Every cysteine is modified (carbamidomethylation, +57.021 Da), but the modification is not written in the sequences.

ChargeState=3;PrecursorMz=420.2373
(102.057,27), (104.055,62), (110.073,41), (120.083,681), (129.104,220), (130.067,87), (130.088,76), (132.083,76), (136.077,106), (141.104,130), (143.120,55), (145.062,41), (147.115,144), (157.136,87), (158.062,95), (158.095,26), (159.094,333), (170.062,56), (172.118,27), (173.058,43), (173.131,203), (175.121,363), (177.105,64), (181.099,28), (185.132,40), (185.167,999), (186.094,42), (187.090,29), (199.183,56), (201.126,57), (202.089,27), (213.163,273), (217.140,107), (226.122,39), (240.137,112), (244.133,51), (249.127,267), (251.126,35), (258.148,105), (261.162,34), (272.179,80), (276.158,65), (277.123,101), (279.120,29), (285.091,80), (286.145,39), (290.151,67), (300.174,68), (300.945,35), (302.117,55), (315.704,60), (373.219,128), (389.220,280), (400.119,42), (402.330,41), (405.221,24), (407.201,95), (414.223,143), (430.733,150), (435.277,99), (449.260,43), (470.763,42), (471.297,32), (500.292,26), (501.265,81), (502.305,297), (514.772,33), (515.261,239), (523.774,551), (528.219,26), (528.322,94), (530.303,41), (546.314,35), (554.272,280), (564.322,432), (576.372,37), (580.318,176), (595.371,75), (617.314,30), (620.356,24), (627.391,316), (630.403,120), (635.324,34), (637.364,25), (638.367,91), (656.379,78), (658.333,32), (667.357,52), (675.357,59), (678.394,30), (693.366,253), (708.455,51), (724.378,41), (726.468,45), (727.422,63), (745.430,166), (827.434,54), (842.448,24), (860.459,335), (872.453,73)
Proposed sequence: VLWDDKIVDR (high, 99%)
Modified residues: none; Chemical formula: C57H91N15O17; Backbone bonds with an ion: 9 of 9; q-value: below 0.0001; Taxon: Carnobacterium divergens; Neutral mass: 1257.690 Da; Order taken from the database: none
Interpreted peaks:
185.17 → a2+
523.77 → y8++
175.12 → y1+
860.46 → y7+
159.09 → imm W
502.31 → y4+
389.22 → y3+
213.16 → b2+
515.26 → y8-NH3++
580.32 → y9++
745.43 → y6+
430.73 → y7++
373.22 → y6++
630.40 → y5+
272.18 → LW-CO internal
300.17 → LW internal
290.15 → y2+
727.42 → y6-H2O+
315.70 → y5++
302.12 → WD internal
244.13 → DK internal
514.77 → y8-H2O++
158.10 → y1-NH3+
842.45 → y7-H2O+

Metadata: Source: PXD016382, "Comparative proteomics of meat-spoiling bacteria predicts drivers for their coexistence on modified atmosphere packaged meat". Digestion was done with trypsin. Tandem mass spectra were obtained on Q Exactive HF-X by means of HCD fragmentation.